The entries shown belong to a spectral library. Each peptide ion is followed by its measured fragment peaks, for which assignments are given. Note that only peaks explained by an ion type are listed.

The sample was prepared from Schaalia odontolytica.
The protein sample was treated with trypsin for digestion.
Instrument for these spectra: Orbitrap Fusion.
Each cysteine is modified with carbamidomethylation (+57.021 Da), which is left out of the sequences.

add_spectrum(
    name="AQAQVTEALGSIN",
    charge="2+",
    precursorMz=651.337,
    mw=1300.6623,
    mz_array=[133.0605,200.1028,229.1180,240.1339,246.1445,258.1436,271.1399,329.1826,371.1907,498.2675,503.2816,728.3547,781.3846,799.3936,912.4768,1038.5195],
    intensity_array=[0.445,0.407,0.100,0.311,0.332,0.124,0.146,0.130,0.365,0.193,0.158,0.319,0.097,1.000,0.230,0.312],
    label=["y1","b2","y2-NH3","internal LGS-H2O","y2","internal LGS","b3","internal QVT","internal EALG","b5","y5","b7","b8-H2O","b8","b9","b11-H2O"]
)
Est. probability: 99%

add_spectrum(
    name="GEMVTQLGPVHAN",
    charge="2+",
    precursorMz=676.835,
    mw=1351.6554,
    mz_array=[187.0713,318.1109,341.1558,537.2765,594.2992,707.3842,818.4187,936.4883],
    intensity_array=[0.303,0.352,0.313,0.310,0.844,0.477,0.312,1.000],
    label=["b2","b3","y3","y5","y6","y7","y8-NH3","y9"]
)
Est. probability: 99%